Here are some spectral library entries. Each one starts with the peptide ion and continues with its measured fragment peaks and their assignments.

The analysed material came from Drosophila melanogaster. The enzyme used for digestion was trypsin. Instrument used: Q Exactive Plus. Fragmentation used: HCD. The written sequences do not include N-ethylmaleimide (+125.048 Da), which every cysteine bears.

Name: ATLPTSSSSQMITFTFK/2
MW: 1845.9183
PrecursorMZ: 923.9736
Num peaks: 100
129.10 425 y1-18
130.09 39 y1-17
136.08 91
137.12 33
147.11 80 y1
155.08 63 b2-18
171.11 140 int PT-28
173.09 86 b2
173.13 43
175.12 71
181.10 41 int PT-18
185.13 52
187.14 36
196.14 45
199.11 170 int PT
200.14 32
201.12 37
207.11 52
211.14 32 int LP
224.14 131
228.13 29
240.13 65
242.15 79
252.13 180
262.15 38
268.13 91 int PTS-18
268.17 251 b3-18
270.18 33
286.14 51 int PTS
294.18 93 y2
296.16 30
337.15 29
339.17 59
355.16 73
365.22 29 b4-18
373.17 50 int PTSS
379.21 50
390.21 186
395.23 144 y3
442.19 45
492.29 31
496.19 29
503.29 84
542.30 106 y4
597.23 56
618.31 42
643.35 219 y5
666.36 126
675.30 34
677.37 84
698.28 58
738.32 36
756.36 48
756.43 90 y6
763.37 110
769.32 76
772.38 87 y14-18^2+
776.44 77
781.38 999 y14^2+
802.37 69
811.88 45
829.42 143
837.93 197 y15^2+
847.48 144
858.40 89
866.89 38
884.45 28
886.39 47
887.48 96 y7
889.45 31
894.42 53
900.95 63
908.42 35
914.95 37
915.47 33
916.44 141
916.93 199
919.42 60
960.56 178
992.48 174
1015.53 61 y8
1021.46 48
1059.63 103
1102.56 149 y9
1107.51 274
1130.67 73
1145.56 43
1189.59 189 y10
1231.72 78
1235.61 122
1276.63 177 y11
1332.77 43
1363.66 271 y12
1464.70 141 y13
1474.69 40
1475.64 248
1511.72 32
1543.75 31 y14-18
1561.76 409 y14
1598.75 216
ID confidence: 0.99

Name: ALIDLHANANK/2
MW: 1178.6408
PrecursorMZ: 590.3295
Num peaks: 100
84.08 93 imm(K-17)
86.09 23
86.10 19
86.10 999 imm(L/I)
87.06 26 imm(N)
90.10 23
94.05 21
97.24 62
98.05 19
110.07 47 imm(H)
119.05 19
129.10 225 y1-18
130.09 54 y1-17
136.07 18
136.08 448
137.12 32
143.12 57
147.11 127 y1
155.13 39
157.13 21
157.13 477 a2
171.11 44
173.13 24
185.13 447 b2
193.10 57
199.18 35
201.12 47 int ID-28
221.09 268
221.10 18
226.12 33
229.12 35 int ID
242.16 81
253.19 24
261.16 62 y2
289.15 20
298.21 61 b3
300.16 27
327.67 45 y6^2+
332.19 48 y3
334.18 59
342.20 42 int LID
349.23 33
352.21 17
353.19 21
370.22 67
384.21 95 y7^2+
394.18 27 int HANA
413.24 173 b4
421.21 25
423.71 17
441.73 124 y8^2+
446.24 77 y4
471.25 16
480.25 50
483.30 42
489.26 18 y9-18^2+
489.76 20 y9-17^2+
498.27 363 y9^2+
498.33 27 a5
508.23 21
517.27 194 y5
526.33 17 b5
554.81 105 y10^2+
558.30 18
566.34 19
581.28 17
581.32 26 prec-18^2+
581.78 21
581.82 35 prec-17^2+
622.30 33
630.34 66
635.39 25 a6
637.31 25 y6-17
654.33 250 y6
663.38 67 b6
664.34 23
695.38 27
706.42 15 a7
734.42 47 b7
735.38 23
759.38 84
767.42 152 y7
782.41 83
828.40 29
845.41 17
846.41 360
848.48 18
865.42 46 y8-17
882.44 353 y8
895.50 25
909.45 20
919.50 49 b9
952.52 33
959.50 59
977.52 15 y9-18
978.50 46 y9-17
995.53 248 y9
1016.52 154 b10-17
1033.54 29 b10
1034.53 46
ID confidence: 0.99

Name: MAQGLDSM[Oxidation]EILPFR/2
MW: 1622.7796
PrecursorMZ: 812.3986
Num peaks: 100
120.08 103 imm(F)
129.10 78
130.07 27
136.08 214
137.12 46
143.12 39 int GL-28
147.11 27
155.13 36
171.11 56 int GL
173.13 41
175.09 119 a2
175.12 125 y1
185.13 35
186.09 42 int QG
199.18 30
200.10 63 int AQ
201.12 34
203.09 102 b2
215.14 47
219.15 26
220.11 33
226.16 61
244.17 27
249.16 26
254.15 94
257.12 41 int AQG
277.16 29
284.20 35
285.12 57
299.17 38 int QGL
302.15 26
322.19 33 y2
331.14 141 b3
370.21 35 int AQGL
373.19 29
388.16 88 b4
400.20 43
402.21 29 y3-17
413.19 63
414.20 40 int QGLD
419.24 999 y3
456.23 31
473.25 73 a5
483.73 29
501.25 49 b5
506.30 41
519.25 77
532.33 356 y4
554.27 27
575.79 70
595.34 30
604.30 66
616.28 43 b6
645.41 62 y5
657.33 89
670.36 35
685.83 30
690.39 62
702.35 149 y12-18^2+
711.36 75 y12^2+
713.87 54
747.86 40
760.28 28
774.45 82 y6
789.37 39
799.38 205
803.39 41 prec-18^2+
803.89 62 prec-17^2+
823.40 28
873.37 33
889.47 35
900.43 140
921.49 45 y7
944.53 46 y8-64
979.39 38 b9
982.49 27
983.49 40
985.45 28
997.52 35
1008.52 146 y8
1013.51 107
1037.49 61
1059.55 102 y9-64
1070.53 63
1092.46 44 b10
1098.52 45
1107.52 31
1122.57 32
1123.55 305 y9
1126.60 38
1150.58 92
1172.63 33 y10-64
1205.56 33 b11
1207.58 59
1229.66 104 y11-64
1236.63 60 y10
1289.66 32
1293.65 306 y11
1313.65 52
1421.71 41 y12
ID confidence: 0.99